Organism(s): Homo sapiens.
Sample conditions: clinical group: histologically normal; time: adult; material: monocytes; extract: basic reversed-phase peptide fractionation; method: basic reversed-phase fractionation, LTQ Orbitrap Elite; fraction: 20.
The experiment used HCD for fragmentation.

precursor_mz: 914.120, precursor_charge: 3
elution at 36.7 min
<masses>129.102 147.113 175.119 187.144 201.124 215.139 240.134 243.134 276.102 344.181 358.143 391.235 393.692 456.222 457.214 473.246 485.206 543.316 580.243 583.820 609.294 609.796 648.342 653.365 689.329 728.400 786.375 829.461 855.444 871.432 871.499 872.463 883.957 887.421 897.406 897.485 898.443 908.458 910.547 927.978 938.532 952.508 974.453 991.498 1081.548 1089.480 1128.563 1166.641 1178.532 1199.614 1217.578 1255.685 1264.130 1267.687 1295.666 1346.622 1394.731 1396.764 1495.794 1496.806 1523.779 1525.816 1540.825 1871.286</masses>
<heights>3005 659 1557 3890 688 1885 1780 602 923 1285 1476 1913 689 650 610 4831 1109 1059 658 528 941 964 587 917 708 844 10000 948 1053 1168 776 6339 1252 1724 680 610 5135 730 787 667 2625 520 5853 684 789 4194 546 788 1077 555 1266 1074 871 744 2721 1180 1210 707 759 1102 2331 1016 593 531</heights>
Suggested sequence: TLEVERPLPMEVEKN[+0.9840]STPSEPGSGR - 99%
Modified residues: deamidation on N15; Formula: C115H190N32O43S; Backbone bonds with an ion: 15 of 24; Precursor neutral mass: 2739.338 Da
What each peak is: 786.38 is y8; 974.45 is y10; 473.25 is y5; 1089.48 is y11; 187.14 is a2; 1295.67 is b11; 938.53 is b8; 1523.78 is b13; 215.14 is b2; 887.42 is y9; 175.12 is y1; 358.14 is int(PME); 344.18 is b3; 1217.58 is y12; 883.96 is b15²⁺; 1394.73 is b12; 1346.62 is y13; 609.80 is y12²⁺ 13C; 609.29 is y12²⁺; 728.40 is b6; 1166.64 is b10; 689.33 is y7; 393.69 is y8²⁺; 456.22 is y5-NH3; 457.21 is int(PMEV); 243.13 is int(LE); 648.34 is b11²⁺; 583.82 is b10²⁺